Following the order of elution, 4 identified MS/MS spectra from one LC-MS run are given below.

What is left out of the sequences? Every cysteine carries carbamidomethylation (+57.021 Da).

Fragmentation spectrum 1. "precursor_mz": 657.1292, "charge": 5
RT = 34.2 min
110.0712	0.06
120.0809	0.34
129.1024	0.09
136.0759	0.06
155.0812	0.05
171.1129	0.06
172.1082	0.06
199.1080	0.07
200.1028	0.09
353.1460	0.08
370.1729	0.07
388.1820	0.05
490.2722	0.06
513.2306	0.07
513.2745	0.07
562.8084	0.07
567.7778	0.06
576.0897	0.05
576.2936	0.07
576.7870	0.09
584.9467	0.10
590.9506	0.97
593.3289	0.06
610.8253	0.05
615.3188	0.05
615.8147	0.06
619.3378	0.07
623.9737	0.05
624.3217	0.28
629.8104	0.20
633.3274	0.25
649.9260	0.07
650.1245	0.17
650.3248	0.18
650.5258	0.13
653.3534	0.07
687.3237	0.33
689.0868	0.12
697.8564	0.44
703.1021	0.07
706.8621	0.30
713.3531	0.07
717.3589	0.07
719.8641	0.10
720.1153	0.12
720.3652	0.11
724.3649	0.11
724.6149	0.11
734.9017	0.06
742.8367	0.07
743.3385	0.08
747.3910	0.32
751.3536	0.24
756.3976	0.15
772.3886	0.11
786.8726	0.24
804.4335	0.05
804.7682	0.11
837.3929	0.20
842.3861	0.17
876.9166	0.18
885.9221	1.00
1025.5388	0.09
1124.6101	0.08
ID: QASTPPTRPESIFVPTAQDGAQMVCKAHTR
P(correct): 0.90
Other contenders: none in contention
Precursor error: +0.5 ppm | Stretches of unproven order: Q1-A2, S3-T4, P5-S11, G20-V24, C25-R30
Peak labels: y6 772.3886, y11^2+ 629.8104, y12^2+ 687.3237, y13^2+ 751.3536, y14^2+ 786.8726, y15^2+ 837.3929, y16^2+ 885.9221, y16^3+ 590.9506, y17^3+ 623.9737, b2 200.1028, b4 388.1820, b11^2+ 576.7870, b12^2+ 633.3274, b13^2+ 706.8621, b14^2+ 756.3976, y13-NH3^2+ 742.8367, y16-H2O^2+ 876.9166, b4-H2O 370.1729, b11-H2O^2+ 567.7778, b12-H2O^2+ 624.3217, b13-H2O^2+ 697.8564, b14-H2O^2+ 747.3910, a2 172.1082, internal TP-CO 171.1129, internal TP 199.1080, internal PTAQD 513.2306, imm. H 110.0712, imm. F 120.0809, y13-NH3^2+ M+1 743.3385

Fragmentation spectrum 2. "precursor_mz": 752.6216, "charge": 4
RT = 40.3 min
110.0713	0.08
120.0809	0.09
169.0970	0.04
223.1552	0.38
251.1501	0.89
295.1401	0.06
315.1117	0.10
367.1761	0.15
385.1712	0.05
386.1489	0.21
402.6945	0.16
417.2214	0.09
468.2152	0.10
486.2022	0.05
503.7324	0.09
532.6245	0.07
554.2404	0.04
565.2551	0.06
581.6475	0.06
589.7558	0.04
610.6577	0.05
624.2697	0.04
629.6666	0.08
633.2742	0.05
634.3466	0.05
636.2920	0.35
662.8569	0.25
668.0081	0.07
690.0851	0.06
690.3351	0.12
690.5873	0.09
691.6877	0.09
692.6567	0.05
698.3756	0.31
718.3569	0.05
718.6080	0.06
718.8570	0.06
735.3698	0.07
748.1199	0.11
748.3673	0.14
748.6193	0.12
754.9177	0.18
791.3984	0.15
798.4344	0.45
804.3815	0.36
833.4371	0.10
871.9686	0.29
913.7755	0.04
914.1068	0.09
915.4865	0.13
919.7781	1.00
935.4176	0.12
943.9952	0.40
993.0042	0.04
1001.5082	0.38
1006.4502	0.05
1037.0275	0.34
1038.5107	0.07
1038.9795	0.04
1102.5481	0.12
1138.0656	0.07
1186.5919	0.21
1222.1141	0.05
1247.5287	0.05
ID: HLPGCAPAMADGSFSLAGHLLRSPGGSTSR
P(correct): 0.99
Other contenders: none in contention
Precursor error: +0.7 ppm | Stretches of unproven order: P3-C5, H19-R30
Peak labels: y12^2+ 634.3466, y13^2+ 662.8569, y14^2+ 698.3756, y15^2+ 754.9177, y16^2+ 798.4344, y16^3+ 532.6245, y17^2+ 871.9686, y17^3+ 581.6475, y18^2+ 915.4865, y18^3+ 610.6577, y19^2+ 943.9952, y19^3+ 629.6666, y20^2+ 1001.5082, y20^3+ 668.0081, y21^2+ 1037.0275, y21^3+ 691.6877, y22^2+ 1102.5481, y22^3+ 735.3698, y23^2+ 1138.0656, y24^2+ 1186.5919, y24^3+ 791.3984, y25^2+ 1222.1141, y28^3+ 919.7781, y28^4+ 690.0851, y29^4+ 718.3569, b2 251.1501, b5 565.2551, b6 636.2920, b7^2+ 367.1761, b8 804.3815, b8^2+ 402.6945, b9 935.4176, b9^2+ 468.2152, b10 1006.4502, b10^2+ 503.7324, b12^2+ 589.7558, b13^2+ 633.2742, y20-NH3^2+ 993.0042, b13-H2O 1247.5287, b13-H2O^2+ 624.2697, a2 223.1552, precursor-H2O^4+ 748.1199, internal AP 169.0970, internal PGC 315.1117, internal PGCA 386.1489, internal PAMAD 486.2022, internal PGCAPA 554.2404, imm. H 110.0713, imm. F 120.0809, y28^4+ M+1 690.3351, y28^4+ M+2 690.5873, y29^4+ M+1 718.6080, y29^4+ M+2 718.8570, precursor-H2O^4+ M+1 748.3673, precursor-H2O^4+ M+2 748.6193

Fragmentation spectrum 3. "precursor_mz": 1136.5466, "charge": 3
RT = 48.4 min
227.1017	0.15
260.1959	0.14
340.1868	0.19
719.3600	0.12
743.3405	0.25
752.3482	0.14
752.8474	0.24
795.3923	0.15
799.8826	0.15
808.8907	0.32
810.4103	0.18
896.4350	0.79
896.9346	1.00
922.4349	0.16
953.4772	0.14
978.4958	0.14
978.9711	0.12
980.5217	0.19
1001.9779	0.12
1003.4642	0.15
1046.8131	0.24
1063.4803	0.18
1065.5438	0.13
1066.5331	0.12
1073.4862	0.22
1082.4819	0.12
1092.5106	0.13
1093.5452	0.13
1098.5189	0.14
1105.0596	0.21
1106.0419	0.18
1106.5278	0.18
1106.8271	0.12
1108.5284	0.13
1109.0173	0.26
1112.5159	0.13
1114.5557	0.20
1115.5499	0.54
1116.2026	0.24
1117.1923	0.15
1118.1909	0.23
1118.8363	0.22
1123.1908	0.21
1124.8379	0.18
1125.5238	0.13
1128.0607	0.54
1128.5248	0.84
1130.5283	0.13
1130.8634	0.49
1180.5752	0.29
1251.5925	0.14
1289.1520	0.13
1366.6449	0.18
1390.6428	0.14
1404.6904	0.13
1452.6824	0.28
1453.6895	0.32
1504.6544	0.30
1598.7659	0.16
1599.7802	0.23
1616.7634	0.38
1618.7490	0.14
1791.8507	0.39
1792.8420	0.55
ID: EPFLRGQGIDCETLPEISNADSFEEEAIIK
P(correct): 0.90
Other contenders: none in contention
Precursor error: -1.7 ppm | Stretches of unproven order: E1-P2, F3-T13, P15-I17, S18-N19, F23-I28, I29-K30
Peak labels: y2 260.1959, y8 978.4958, y9 1065.5438, y10 1180.5752, y11 1251.5925, y13 1452.6824, y16 1791.8507, y16^2+ 896.4350, b2 227.1017, b13^2+ 752.3482, b14 1616.7634, b14^2+ 808.8907, b7-H2O 810.4103, b9-H2O 980.5217, b13-H2O^2+ 743.3405, b14-H2O 1598.7659, b14-H2O^2+ 799.8826, precursor-H2O^3+ 1130.5283, precursor-NH3^3+ 1130.8634, internal LPE 340.1868, b13^2+ M+1 752.8474, y16^2+ M+1 896.9346, y13 M+1 1453.6895, b14-H2O M+1 1599.7802, y16 M+1 1792.8420

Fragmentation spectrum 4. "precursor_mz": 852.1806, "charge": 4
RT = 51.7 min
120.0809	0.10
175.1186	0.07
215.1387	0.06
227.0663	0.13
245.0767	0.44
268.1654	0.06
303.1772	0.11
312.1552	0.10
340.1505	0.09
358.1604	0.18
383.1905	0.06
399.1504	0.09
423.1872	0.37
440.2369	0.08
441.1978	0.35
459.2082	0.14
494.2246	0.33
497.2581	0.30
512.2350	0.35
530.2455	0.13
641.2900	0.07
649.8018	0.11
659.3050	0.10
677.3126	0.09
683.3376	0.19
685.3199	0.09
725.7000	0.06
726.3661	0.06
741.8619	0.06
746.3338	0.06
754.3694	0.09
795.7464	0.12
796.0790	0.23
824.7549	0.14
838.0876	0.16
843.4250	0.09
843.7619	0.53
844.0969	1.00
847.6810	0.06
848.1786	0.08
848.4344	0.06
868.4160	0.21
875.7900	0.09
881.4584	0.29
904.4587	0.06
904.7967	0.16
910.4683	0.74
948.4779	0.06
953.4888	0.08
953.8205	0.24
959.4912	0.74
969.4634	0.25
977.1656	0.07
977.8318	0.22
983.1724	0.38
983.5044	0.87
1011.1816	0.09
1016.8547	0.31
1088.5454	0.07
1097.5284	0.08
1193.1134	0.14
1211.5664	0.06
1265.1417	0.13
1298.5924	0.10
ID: EDLTAFSLGSPLPRYLYLASNQTNAWGHQR
P(correct): 0.99
Other contenders: none in contention
Precursor error: +0.9 ppm | Stretches of unproven order: E1-D2, P11-L12, P13-Y17
Peak labels: y1 175.1186, y2 303.1772, y3 440.2369, y4 497.2581, y5 683.3376, y6 754.3694, y7 868.4160, y8 969.4634, y9 1097.5284, y10 1211.5664, y11 1298.5924, y11^2+ 649.8018, y12^2+ 685.3199, y13^2+ 741.8619, y18^3+ 725.7000, y20^2+ 1193.1134, y20^3+ 795.7464, y21^3+ 824.7549, y22^2+ 1265.1417, y22^3+ 843.7619, y23^3+ 881.4584, y24^3+ 910.4683, y25^3+ 959.4912, y26^3+ 983.1724, y27^3+ 1016.8547, b2 245.0767, b3 358.1604, b4 459.2082, b5 530.2455, b6 677.3126, y11-NH3^2+ 641.2900, b2-H2O 227.0663, b3-H2O 340.1505, b4-H2O 441.1978, b5-H2O 512.2350, b6-H2O 659.3050, b7-H2O 746.3338, b17-H2O^2+ 953.4888, precursor-H2O^4+ 847.6810, internal LT 215.1387, imm. F 120.0809, y20^3+ M+1 796.0790, y22^3+ M+1 844.0969, y26^3+ M+1 983.5044

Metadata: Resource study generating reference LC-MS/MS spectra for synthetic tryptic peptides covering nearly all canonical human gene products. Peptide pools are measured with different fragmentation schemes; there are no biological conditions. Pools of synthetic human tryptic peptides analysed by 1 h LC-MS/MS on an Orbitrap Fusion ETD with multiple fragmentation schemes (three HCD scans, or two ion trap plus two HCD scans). Experimental condition: run type: standard. The experiment used HCD for fragmentation. Origin: chemical peptide synthesis.